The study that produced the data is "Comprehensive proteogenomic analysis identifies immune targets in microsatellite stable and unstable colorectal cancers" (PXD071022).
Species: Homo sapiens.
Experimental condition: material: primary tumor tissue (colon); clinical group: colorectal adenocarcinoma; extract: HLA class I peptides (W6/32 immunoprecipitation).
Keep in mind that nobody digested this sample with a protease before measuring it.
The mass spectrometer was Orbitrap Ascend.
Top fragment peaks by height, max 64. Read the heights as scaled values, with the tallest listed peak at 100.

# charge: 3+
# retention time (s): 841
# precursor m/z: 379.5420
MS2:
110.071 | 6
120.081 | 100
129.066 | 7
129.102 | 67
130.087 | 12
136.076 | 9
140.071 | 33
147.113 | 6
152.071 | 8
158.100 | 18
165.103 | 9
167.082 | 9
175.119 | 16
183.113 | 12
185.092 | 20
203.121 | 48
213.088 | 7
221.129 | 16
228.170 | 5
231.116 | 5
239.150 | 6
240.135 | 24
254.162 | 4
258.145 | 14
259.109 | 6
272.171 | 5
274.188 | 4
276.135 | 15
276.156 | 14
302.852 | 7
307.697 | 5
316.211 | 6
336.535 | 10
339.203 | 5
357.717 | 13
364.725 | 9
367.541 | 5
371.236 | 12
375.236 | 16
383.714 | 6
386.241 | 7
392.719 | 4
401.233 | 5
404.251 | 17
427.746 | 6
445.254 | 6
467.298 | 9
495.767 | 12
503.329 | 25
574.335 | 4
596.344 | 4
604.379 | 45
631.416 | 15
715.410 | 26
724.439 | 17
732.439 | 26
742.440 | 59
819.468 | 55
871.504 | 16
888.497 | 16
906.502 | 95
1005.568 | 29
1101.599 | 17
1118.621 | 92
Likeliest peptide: MVSSQTKTVR (confidence 99%)
Chemical formula: C46H85N15O16S
Theoretical neutral mass: 1135.6019 Da
Matched intensity: 35%
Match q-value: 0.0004
Precursor neutral mass: 1135.604 Da
Residues the ladder does not order: none
Peaks accounted for:
906.50	y8
819.47	y7
203.12	a2
604.38	y5
1005.57	y9
732.44	y6
715.41	y6-NH3
503.33	y4
175.12	y1
888.50	y8-H2O
375.24	y3
357.72	y6-H2O 2+
401.23	y7-H2O 2+
231.12	b2
274.19	y2